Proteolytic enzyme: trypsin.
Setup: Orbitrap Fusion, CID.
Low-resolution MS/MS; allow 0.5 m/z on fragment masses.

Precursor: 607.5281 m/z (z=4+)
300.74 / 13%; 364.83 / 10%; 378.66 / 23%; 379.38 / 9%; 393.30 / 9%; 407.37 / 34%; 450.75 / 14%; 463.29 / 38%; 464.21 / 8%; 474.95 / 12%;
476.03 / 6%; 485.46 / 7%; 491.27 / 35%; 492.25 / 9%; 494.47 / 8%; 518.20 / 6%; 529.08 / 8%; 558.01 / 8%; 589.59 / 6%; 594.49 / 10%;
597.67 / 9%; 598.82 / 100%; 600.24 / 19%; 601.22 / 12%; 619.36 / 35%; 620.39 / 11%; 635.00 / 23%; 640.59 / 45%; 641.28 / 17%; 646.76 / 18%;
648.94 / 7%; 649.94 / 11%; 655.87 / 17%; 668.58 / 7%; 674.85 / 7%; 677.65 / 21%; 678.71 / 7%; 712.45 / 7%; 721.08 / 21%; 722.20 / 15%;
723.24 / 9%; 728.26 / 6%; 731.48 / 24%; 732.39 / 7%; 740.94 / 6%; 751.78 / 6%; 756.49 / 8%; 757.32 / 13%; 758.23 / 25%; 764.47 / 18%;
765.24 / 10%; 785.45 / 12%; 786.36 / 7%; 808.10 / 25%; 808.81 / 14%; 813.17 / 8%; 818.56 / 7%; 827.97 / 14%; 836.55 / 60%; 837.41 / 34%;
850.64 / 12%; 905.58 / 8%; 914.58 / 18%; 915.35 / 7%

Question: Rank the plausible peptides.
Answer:
#1 [TMTpro]-GEQHGSSSGSSSSYGQHGSGSR	almost certain

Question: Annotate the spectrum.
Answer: 300.74 y6++ | 364.83 y7++ | 393.30 y8++ | 407.37 b5++ | 450.75 b6++ | 463.29 y5 or a2 | 474.95 y9++ or y15-H2O+++ | 491.27 b2 | 492.25 b2 isotope | 494.47 b7++ | 518.20 y10++ | 600.24 y6 | 619.36 b3 | 620.39 b3 isotope | 648.94 y13++ | 655.87 b17+++ | 677.65 y14++ | 721.08 y15++ | 728.26 y7 | 731.48 b13-H2O++ | 756.49 b4 | 764.47 y16++ | 785.45 y8 | 786.36 y8 isotope | 808.10 y17++ | 836.55 y18++ | 850.64 b15++ | 914.58 b16++

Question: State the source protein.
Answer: Hornerin (HRNR, Q86YZ3), residues 1910 to 1931.

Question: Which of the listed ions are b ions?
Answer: b2, b3, b4, b5, b6, b7, b15, b16 and b17.

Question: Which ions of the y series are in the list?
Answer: y6, y7, y8, y10, y13, y14, y15, y16, y17 and y18.

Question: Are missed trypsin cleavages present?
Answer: Missed cleavages: none.